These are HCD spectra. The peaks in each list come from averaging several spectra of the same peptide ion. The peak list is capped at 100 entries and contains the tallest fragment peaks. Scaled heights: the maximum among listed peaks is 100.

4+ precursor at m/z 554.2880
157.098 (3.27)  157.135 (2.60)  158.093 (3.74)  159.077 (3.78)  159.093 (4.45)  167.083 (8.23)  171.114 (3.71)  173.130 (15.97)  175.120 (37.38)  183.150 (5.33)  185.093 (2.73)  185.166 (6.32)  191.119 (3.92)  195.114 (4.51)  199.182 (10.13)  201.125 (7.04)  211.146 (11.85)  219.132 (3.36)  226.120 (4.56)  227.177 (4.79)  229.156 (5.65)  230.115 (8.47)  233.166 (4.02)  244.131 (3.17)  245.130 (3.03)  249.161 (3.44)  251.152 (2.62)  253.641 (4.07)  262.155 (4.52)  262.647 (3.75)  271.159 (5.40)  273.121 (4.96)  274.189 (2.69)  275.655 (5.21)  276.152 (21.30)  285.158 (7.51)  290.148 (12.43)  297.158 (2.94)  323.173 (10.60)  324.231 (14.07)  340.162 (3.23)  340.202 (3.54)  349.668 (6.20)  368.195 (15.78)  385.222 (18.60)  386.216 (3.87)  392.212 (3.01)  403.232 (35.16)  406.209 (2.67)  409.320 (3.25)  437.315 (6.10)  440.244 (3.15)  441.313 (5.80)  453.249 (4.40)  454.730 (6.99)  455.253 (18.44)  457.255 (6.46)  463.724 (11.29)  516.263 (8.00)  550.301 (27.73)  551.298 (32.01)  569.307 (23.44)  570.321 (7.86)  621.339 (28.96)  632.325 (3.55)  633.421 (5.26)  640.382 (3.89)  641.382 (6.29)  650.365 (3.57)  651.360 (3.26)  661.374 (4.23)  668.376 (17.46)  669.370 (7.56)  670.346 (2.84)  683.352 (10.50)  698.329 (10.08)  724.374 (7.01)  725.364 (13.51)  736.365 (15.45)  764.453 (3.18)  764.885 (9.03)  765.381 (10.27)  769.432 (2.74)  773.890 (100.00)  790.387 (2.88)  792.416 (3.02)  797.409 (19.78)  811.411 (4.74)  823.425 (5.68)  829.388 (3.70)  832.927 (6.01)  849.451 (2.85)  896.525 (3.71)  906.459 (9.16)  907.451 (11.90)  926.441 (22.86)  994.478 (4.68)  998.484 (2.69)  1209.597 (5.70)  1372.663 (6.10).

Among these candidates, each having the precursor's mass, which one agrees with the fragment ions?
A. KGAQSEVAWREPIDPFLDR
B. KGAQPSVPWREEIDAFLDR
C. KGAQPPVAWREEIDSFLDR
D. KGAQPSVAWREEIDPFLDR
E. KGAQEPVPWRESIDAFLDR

Option: B; peptide: KGAQPSVPWREEIDAFLDR. The counts of b and y ions that match are 11 for A, 21 for B, 9 for C, 15 for D and 13 for E.

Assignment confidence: 0.99
Fragment assignments:
int PS-28: 157.098
y1-17: 158.093
immonium W: 159.093
int PS-18: 167.083
y1: 175.120
int PS: 185.093
int QP: 226.120
y2-17: 273.121
y4^2: 275.655
b6-18^2: 276.152
b6^2: 285.158
y2: 290.148
int AQP: 297.158
b4-17: 368.195
b4: 385.222
y3: 403.232
int PWR: 440.244
y12^3: 516.263
y4: 550.301
b6-18: 551.298
b6: 569.307
y5: 621.339
y10^2: 632.325
a7: 640.382
b7-18: 650.365
b7: 668.376
b7 isotope: 669.370
b12^2: 683.352
int PWREE: 698.329
y11^2: 725.364
y6: 736.365
y12-18^2: 764.885
y12-17^2: 765.381
y12^2: 773.890
b14^2: 797.409
int PWREEI: 811.411
y13^2: 823.425
b15^2: 832.927
y7: 849.451
b16^2: 906.459